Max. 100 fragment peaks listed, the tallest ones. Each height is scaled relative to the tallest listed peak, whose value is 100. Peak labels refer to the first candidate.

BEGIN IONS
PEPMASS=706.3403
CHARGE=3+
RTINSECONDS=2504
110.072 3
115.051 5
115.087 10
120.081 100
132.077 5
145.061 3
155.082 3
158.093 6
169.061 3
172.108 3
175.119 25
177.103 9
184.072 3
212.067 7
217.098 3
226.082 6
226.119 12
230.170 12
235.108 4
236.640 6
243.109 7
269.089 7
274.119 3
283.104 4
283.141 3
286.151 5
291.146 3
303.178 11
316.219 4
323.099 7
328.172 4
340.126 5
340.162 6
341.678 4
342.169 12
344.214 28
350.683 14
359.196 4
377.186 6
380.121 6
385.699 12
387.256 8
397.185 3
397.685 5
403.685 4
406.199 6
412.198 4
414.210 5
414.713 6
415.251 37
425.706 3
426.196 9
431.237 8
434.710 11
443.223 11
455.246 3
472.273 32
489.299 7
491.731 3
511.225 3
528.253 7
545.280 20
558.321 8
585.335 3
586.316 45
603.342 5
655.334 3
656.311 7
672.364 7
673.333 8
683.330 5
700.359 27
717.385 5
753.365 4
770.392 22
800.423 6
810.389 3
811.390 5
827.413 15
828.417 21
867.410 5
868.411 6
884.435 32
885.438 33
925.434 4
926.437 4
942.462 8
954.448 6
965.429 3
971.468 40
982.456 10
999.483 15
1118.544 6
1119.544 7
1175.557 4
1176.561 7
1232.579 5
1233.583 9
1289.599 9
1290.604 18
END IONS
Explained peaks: 175.119 -> y1 +R, 303.178 -> y2 +Q, 431.237 -> y3 +Q, 545.280 -> y4 +N, 673.333 -> y5 +Q, 770.392 -> y6 +P, 385.699 -> y6^2, 827.413 -> y7 +G, 414.210 -> y7^2, 884.435 -> y8 +G, 971.468 -> y9 +S, 1118.544 -> y10 +F, 1175.557 -> y11 +G, 1232.579 -> y12 +G, 1289.599 -> y13 +G, 344.214 -> b1 +(tmt)-N, 415.251 -> b2 +A, 472.273 -> b3 +G, 586.316 -> b4 +N, 700.359 -> b5 +N, 828.417 -> b6 +Q, 885.438 -> b7 +G, 942.462 -> b8 +G, 999.483 -> b9 +G, 1233.583 -> b11 +FS, 1290.604 -> b12 +G, 158.093 -> y1-NH3, 286.151 -> y2-NH3, 528.253 -> y4-NH3, 656.311 -> y5-NH3, 753.365 -> y6-NH3, 377.186 -> y6-NH3^2, 810.389 -> y7-NH3, 954.448 -> y9-NH3, 455.246 -> b3-NH3, 683.330 -> b5-NH3, 811.390 -> b6-NH3, 868.411 -> b7-NH3, 925.434 -> b8-NH3, 982.456 -> b9-NH3, 316.219 -> a1, 387.256 -> a2, 558.321 -> a4, 672.364 -> a5, 800.423 -> a6, 115.051 -> internal GG, 145.061 -> internal SG, 155.082 -> internal GP, 217.098 -> internal FS-H2O, 226.119 -> internal PQ, 235.108 -> internal FS, 243.109 -> internal NQ, 283.141 -> internal GPQ, 340.162 -> internal PQN, 397.185 -> internal GPQN, 120.081 -> imm. F, 230.170 -> tag ion, 926.437 -> b8-NH3 isotope, 1119.544 -> y10 isotope
Peptide: (tmt)-NAGNNQGGGFSGGPQNQQR
ID confidence: 99%
Also possible: none found
Mods: a TMT 6/10/11-plex tag on the N-terminus
Chemical formula: C82[13C]4H134N31[15N]O31
Error: -0.3 ppm
Explained intensity: 77%
Source protein: Protein no-on-transient A (nonA, Q04047)
Position in protein: 212-230
Measured neutral mass: 2115.999 Da

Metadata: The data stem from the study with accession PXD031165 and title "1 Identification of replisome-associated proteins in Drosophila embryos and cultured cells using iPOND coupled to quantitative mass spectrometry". The sample is from Drosophila melanogaster. Conditions of this sample: extract: iPOND streptavidin pull-down of EdU-labelled nascent chromatin; multiplexed conditions: EdU pulse and thymidine chase replicates. The protein sample was treated with trypsin for digestion. The fragments were produced by HCD.